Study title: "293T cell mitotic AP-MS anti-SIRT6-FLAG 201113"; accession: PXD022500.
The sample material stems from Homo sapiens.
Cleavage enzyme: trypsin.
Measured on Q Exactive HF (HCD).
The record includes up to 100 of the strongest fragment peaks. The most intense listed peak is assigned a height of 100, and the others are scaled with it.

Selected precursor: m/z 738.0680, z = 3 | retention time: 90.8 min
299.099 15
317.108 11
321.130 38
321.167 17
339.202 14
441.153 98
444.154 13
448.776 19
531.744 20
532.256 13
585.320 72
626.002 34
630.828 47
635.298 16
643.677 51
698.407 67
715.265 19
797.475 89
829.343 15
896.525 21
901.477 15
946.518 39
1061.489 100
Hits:
#1 [+57.0215]-LSVLDLVVALAPC[+57.0215]ADEAAISK | 35%
Measured neutral mass: 2211.182 Da
Marked peaks:
* 1061.489 = y10
* 585.320 = b5
* 698.407 = b6
* 797.475 = b7
* 339.202 = b3-H2O
* 444.154 = PC[+57.0215]AD internal